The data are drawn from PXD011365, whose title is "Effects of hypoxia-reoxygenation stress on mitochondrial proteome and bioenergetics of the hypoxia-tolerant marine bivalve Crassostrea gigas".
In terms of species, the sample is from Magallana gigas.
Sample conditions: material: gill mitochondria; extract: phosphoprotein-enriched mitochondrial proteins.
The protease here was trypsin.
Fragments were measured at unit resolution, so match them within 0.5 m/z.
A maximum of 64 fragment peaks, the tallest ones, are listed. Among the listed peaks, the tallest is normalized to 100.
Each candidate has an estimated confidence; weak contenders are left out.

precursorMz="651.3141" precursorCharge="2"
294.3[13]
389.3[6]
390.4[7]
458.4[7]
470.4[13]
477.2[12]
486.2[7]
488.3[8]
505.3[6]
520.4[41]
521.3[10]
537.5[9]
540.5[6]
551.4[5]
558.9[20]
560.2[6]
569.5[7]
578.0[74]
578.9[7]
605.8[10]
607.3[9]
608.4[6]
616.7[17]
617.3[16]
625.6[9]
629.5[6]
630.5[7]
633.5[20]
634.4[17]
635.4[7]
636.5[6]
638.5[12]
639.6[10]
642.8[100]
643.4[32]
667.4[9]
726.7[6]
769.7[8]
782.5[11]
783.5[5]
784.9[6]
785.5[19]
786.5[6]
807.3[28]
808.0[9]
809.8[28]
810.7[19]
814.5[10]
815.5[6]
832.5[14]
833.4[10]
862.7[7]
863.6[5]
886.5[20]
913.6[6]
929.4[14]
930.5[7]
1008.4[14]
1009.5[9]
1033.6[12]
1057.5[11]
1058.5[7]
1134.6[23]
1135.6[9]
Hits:
#1 FPQDFFPEFK | 99%
Formula: C66H84N12O16
Precursor error: +0.6 ppm
Intensity explained: 31%
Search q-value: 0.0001
Ions assigned:
  294.3 y2
  470.4 b4-H2O
  488.3 b4
  520.4 y4
  521.3 y4 M+1
  578.0 y9++
  617.3 b5-H2O
  667.4 y5
  782.5 b6
  783.5 b6 M+1
  814.5 y6
  815.5 y6 M+1
  929.4 y7
  930.5 y7 M+1
  1008.4 b8
  1009.5 b8 M+1
  1057.5 y8
  1058.5 y8 M+1